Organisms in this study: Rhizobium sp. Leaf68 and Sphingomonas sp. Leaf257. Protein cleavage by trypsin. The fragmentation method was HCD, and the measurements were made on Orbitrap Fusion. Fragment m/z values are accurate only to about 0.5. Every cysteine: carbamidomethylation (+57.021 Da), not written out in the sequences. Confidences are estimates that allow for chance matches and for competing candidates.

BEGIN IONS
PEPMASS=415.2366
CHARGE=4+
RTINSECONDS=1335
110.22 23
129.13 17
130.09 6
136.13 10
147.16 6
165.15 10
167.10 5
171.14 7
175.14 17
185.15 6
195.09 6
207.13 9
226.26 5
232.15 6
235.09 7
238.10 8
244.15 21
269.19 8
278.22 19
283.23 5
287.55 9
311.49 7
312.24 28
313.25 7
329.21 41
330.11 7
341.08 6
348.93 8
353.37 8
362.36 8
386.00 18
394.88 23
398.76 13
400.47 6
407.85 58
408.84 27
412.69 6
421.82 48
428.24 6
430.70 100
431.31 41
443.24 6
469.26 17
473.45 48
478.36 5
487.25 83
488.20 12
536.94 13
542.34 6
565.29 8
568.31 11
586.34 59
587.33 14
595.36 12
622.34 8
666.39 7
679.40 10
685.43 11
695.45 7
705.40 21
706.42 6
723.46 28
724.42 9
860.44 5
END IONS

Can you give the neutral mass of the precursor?
Take the m/z, subtract 1.00728, multiply what remains by 4, and you get 1656.917 Da.

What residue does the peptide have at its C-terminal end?
R, arginine.

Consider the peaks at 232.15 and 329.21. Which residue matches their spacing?
Difference 97.06, in line with proline (P) (residue mass 97.05).

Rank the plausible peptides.
RALSHGTHIVVGTPGR [confident]

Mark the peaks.
110.22 (imm. H), 129.13 (a1), 165.15 (y3^2), 171.14 (b3^2), 175.14 (y1), 232.15 (y2), 244.15 (y5^2), 283.23 (b5^2), 287.55 (b8^3), 329.21 (y3), 362.36 (b7^2), 421.82 (b8-H2O^2), 428.24 (b4), 430.70 (b8^2), 469.26 (y5-H2O), 487.25 (y5), 488.20 (y5 13C), 536.94 (b10^2), 565.29 (b5), 568.31 (y6-H2O), 586.34 (y6), 587.33 (y6 13C), 622.34 (b6), 685.43 (y7), 695.45 (a7), 723.46 (b7), 724.42 (b7 13C), 860.44 (b8)